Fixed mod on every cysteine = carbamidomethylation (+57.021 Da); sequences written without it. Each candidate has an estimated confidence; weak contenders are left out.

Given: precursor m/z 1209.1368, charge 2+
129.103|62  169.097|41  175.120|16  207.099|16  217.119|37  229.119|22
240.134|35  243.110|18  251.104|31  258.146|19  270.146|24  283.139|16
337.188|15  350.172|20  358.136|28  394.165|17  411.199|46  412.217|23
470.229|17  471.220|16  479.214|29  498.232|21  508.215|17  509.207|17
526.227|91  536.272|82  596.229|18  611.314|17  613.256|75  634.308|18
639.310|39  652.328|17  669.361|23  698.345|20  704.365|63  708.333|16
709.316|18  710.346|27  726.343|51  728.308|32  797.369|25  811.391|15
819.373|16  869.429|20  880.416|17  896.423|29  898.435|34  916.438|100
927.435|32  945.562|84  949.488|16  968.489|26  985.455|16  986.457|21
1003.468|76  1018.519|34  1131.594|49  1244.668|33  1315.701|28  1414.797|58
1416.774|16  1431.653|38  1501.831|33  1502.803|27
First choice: SYVEKPNSIILAVSPANQDIATS
Probability correct: 0.99
Chemical formula: C106H173N27O37
Calculated mass: 2416.2486 Da
Share of listed intensity explained: 47%
Bond coverage: 12 of 22
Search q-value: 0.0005
Neutral mass: 2416.259 Da
Specificity: one end was not made by the enzyme
Peak identities: [(207.099, "y2+"), (634.308, "y6+"), (819.373, "y8+"), (916.438, "y9+"), (1003.468, "y10+"), (251.104, "b2+"), (350.172, "b3+"), (479.214, "b4+"), (704.365, "b6+"), (1018.519, "b9+"), (1131.594, "b10+"), (1244.668, "b11+"), (1414.797, "b13+"), (1501.831, "b14+"), (898.435, "y9-H2O+"), (985.455, "y10-H2O+"), (986.457, "y10-NH3+"), (240.134, "int AVS-H2O"), (258.146, "int AVS"), (283.139, "int PAN"), (358.136, "int NQD"), (411.199, "int PANQ"), (412.217, "int PNSI"), (471.220, "int NQDI"), (526.227, "int PANQD"), (639.310, "int PANQDI")]

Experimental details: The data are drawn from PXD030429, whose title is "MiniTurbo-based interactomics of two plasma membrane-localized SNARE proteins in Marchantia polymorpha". The sample is from Marchantia polymorpha. Enzymatic digestion was performed using trypsin. The instrument was Q Exactive, and the fragmentation method was HCD.